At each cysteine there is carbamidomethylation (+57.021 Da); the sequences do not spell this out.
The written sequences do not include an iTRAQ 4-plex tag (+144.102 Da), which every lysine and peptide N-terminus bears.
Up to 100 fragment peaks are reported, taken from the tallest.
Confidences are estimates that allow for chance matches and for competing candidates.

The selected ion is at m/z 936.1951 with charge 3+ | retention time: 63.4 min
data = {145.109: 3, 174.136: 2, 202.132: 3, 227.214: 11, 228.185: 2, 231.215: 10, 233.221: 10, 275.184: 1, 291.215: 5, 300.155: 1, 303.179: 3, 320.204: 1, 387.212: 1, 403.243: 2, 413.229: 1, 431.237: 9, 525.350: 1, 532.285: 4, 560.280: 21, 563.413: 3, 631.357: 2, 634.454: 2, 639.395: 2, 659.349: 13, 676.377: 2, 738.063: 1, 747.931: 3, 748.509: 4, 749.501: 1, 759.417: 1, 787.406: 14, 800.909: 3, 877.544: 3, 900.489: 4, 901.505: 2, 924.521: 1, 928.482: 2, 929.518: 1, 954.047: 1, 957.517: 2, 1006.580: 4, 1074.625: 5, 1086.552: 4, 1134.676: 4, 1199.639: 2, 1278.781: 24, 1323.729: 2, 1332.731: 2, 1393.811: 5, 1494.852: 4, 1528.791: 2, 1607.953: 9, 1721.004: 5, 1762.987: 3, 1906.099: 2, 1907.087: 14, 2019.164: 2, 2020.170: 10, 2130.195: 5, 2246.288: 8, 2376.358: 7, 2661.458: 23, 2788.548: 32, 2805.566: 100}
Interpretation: GTQEVQLGEILTDKEENAKK
P(correct): 99%
Cleavages seen: 18 of 19
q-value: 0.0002
Source protein: peptidylprolyl isomerase (cbf2, A0A1D3HIX3)
Protein positions: 151-170
Ions assigned:
intact tag	145.109
a1	174.136
b1	202.132
a2	275.184
y1	291.215
int(LGE)	300.155
b2	303.179
a3	403.243
b3-H2O	413.229
b3	431.237
a4	532.285
b4	560.280
y2	563.413
a5	631.357
y3	634.454
b5	659.349
y9 2+	747.931
a6	759.417
b6	787.406
y5	877.544
b7	900.489
a8	929.518
y13 2+	954.047
b8	957.517
y6	1006.580
y15 2+	1074.625
b9	1086.552
b10	1199.639
y7	1278.781
y8	1393.811
y9	1494.852
b13	1528.791
y10	1607.953
y11	1721.004
y13	1907.087
y14	2020.170
y15-H2O	2130.195
y17	2376.358

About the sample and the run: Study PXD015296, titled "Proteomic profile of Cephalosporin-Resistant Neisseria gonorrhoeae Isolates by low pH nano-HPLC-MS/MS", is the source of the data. Sample source (organism): Neisseria gonorrhoeae. Sample details: material: cells; medium: GC agar; time: 20 h growth; extract: whole-cell lysate, tryptic peptides; itraq channels: reference strain ATCC 49226 (114) and three cephalosporin-resistant clinical isolates (115, 116, 117). Cleaved with trypsin. The measurements were made on Q Exactive.